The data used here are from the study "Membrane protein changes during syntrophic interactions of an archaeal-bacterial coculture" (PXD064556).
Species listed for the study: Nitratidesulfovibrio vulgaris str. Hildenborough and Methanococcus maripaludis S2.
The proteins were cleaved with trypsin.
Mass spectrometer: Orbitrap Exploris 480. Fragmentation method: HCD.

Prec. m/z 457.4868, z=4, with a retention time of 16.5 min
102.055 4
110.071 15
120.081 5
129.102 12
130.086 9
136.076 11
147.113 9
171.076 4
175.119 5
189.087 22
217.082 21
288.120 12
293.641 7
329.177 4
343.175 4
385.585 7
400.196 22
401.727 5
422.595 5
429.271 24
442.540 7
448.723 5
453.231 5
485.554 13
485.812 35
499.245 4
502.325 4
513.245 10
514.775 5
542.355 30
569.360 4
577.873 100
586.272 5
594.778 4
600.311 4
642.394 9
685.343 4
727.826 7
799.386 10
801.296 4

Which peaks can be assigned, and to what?
147.113 → y1
502.325 → y4
401.727 → y6 2+
514.775 → y8 2+
586.272 → b4
293.641 → b4 2+
685.343 → b5
343.175 → b5 2+
799.386 → b6
400.196 → b6 2+
448.723 → b7 2+
513.245 → b8 2+
594.778 → b9 2+
442.540 → b10 3+
727.826 → b11 2+
485.554 → b11 3+
129.102 → y1-H2O
130.086 → y1-NH3
453.231 → precursor-NH3 4+
102.055 → imm. E
110.071 → imm. H
136.076 → imm. Y

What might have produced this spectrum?
* HRYEVNPEYHEILK	confident, 99%

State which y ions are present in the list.
y1, y4, y6 and y8.